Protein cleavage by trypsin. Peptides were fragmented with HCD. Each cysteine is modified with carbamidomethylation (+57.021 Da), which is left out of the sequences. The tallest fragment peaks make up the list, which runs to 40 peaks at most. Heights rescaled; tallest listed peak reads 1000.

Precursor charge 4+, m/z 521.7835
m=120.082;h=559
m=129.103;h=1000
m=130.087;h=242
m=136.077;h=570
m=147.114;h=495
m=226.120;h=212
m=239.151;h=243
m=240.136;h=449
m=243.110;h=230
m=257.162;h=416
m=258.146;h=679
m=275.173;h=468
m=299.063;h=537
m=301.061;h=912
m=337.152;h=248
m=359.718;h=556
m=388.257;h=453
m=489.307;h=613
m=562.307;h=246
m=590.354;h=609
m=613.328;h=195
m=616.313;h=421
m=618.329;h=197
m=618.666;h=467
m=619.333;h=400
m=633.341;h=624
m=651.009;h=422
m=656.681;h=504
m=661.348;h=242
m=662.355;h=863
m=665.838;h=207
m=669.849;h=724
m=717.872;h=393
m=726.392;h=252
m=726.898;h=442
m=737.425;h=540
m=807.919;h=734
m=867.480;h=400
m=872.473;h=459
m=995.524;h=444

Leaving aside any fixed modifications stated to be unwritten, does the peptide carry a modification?
The answer is no.

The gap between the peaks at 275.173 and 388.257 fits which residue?
They sit 113.084 apart, and that matches leucine or isoleucine (L/I) (residue mass 113.084).

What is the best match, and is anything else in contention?
VNQKYITNKEEFTTLQK 0.99

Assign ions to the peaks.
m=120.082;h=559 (imm. F)
m=129.103;h=1000 (y1-H2O)
m=130.087;h=242 (y1-NH3)
m=136.077;h=570 (imm. Y)
m=147.114;h=495 (y1)
m=226.120;h=212 (?)
m=239.151;h=243 (?)
m=240.136;h=449 (?)
m=243.110;h=230 (int NQ)
m=257.162;h=416 (y2-H2O)
m=258.146;h=679 (y2-NH3)
m=275.173;h=468 (y2)
m=299.063;h=537 (?)
m=301.061;h=912 (?)
m=337.152;h=248 (?)
m=359.718;h=556 (?)
m=388.257;h=453 (y3)
m=489.307;h=613 (y4)
m=562.307;h=246 (y9^2)
m=590.354;h=609 (y5)
m=613.328;h=195 (?)
m=616.313;h=421 (b5-NH3)
m=618.329;h=197 (?)
m=618.666;h=467 (?)
m=619.333;h=400 (y10^2)
m=633.341;h=624 (b5)
m=651.009;h=422 (?)
m=656.681;h=504 (?)
m=661.348;h=242 (y11-NH3^2)
m=662.355;h=863 (y16^3)
m=665.838;h=207 (b11-NH3^2)
m=669.849;h=724 (y11^2)
m=717.872;h=393 (?)
m=726.392;h=252 (y12^2)
m=726.898;h=442 (y12^2 13C)
m=737.425;h=540 (y6)
m=807.919;h=734 (y13^2)
m=867.480;h=400 (?)
m=872.473;h=459 (?)
m=995.524;h=444 (?)

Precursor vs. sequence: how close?
Theory gives m/z 521.7810; the error is then +4.8 ppm.